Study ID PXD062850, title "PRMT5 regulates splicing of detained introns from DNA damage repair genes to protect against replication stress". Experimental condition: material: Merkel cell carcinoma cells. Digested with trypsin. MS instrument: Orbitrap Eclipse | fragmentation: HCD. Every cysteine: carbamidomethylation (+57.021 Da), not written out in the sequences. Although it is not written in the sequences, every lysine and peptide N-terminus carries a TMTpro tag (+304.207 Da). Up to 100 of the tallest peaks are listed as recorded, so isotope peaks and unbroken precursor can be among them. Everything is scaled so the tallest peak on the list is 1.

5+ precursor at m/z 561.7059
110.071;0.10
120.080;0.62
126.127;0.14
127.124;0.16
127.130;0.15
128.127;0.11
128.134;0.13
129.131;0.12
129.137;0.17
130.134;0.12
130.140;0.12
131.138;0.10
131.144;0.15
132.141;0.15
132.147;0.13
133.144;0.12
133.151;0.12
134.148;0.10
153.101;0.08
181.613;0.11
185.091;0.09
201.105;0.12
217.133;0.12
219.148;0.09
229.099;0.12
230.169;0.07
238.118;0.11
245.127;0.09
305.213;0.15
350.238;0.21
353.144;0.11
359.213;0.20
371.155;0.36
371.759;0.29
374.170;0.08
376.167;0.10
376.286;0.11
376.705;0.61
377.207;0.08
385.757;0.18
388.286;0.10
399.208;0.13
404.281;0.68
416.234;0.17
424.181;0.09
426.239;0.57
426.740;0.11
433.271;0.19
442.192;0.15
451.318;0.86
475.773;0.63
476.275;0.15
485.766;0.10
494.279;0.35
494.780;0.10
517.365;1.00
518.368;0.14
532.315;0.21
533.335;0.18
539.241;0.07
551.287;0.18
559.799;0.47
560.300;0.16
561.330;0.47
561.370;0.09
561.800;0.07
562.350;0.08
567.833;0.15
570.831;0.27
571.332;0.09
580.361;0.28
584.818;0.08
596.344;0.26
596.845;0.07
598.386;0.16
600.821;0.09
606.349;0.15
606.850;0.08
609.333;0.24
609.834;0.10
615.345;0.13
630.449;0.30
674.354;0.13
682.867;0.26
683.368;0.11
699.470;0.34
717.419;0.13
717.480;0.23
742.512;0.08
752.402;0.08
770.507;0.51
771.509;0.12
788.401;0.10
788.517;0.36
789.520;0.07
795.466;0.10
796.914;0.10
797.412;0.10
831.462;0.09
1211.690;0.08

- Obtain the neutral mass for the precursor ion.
  A neutral mass of 2803.493 Da follows from (m/z − 1.00728) × 5.

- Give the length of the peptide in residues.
  Residue count: 20.

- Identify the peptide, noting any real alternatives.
  YFHVVIAGPQDSPFEGGTFK
Est. probability: 0.90

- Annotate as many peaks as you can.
  immonium H at 110.071; immonium F at 120.080; reporter ion at 126.127; reporter ion at 127.124; reporter ion at 127.130; reporter ion at 128.127; reporter ion at 128.134; reporter ion at 129.131; reporter ion at 129.137; reporter ion at 130.134; reporter ion at 130.140; reporter ion at 131.138; reporter ion at 131.144; reporter ion at 132.141; reporter ion at 132.147; reporter ion at 133.144; reporter ion at 133.151; reporter ion at 134.148; cleaved tag at 305.213; internal PFE at 374.170; b3^2 at 376.705; b3^2 13C at 377.207; b4^2 at 426.239; b4^2 13C at 426.740; y1 at 451.318; b5^2 at 475.773; b5^2 13C at 476.275; b6^2 at 532.315; b7^2 at 567.833; y8-H2O^2 at 584.818; b8^2 at 596.344; b8^2 13C at 596.845; y2 at 598.386; b2 at 615.345; b3 at 752.402; y5-H2O at 795.466

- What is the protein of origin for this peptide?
  Ubiquitin-conjugating enzyme E2 N (UBE2N, P61088), residues 34 to 53.

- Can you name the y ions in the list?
  y1 and y2.

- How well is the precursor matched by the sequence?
  By calculation the m/z is 561.7039, which means an error of +3.6 ppm.

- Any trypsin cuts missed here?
  No missed sites.